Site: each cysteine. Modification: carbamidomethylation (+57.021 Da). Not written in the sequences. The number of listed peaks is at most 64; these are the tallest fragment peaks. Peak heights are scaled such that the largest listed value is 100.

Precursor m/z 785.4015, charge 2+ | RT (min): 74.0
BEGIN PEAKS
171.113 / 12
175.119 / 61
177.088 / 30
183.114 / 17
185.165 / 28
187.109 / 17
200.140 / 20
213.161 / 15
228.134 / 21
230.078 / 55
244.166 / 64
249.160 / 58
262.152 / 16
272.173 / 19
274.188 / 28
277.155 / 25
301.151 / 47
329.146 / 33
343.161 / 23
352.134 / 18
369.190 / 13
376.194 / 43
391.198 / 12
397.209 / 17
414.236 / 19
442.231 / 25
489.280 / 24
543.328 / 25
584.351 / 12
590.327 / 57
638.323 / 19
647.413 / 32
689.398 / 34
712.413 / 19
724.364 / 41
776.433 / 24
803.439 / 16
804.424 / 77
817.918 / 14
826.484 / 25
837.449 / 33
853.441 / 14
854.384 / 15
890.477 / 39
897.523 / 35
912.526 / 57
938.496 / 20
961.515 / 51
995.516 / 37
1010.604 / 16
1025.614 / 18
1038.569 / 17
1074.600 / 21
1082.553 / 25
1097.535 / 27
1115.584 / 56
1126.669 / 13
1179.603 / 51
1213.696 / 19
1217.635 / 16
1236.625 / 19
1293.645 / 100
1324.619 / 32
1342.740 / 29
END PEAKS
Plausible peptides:
1) YLGGPSGTISESVFR, probability 0.99
Mass error: +3.2 ppm
Share of listed intensity explained: 28%
Bonds covered: 9 of 14
Source protein: Methyltransferase type 11 domain-containing protein (CHLRE_08g375550v5, A0A2K3DHN7)
Residues: 151-165
Protein's organism: Chlamydomonas reinhardtii
Measured neutral mass: 1568.788 Da
Residues whose order the peaks leave open: Y1-L2, S10-F14
Peaks accounted for: [(175.119, "y1"), (228.134, "internal LGG"), (249.160, "a2"), (277.155, "b2"), (343.161, "internal PSGT"), (391.198, "b4"), (638.323, "y13-H2O 2+"), (724.364, "y6"), (837.449, "y7"), (938.496, "y8"), (995.516, "y9"), (1082.553, "y10"), (1179.603, "y11"), (1236.625, "y12"), (1293.645, "y13")]

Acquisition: The sample was sourced from Chlamydomonas reinhardtii. Enzyme used for proteolysis: trypsin. For these measurements the instrument was Orbitrap Exploris 480.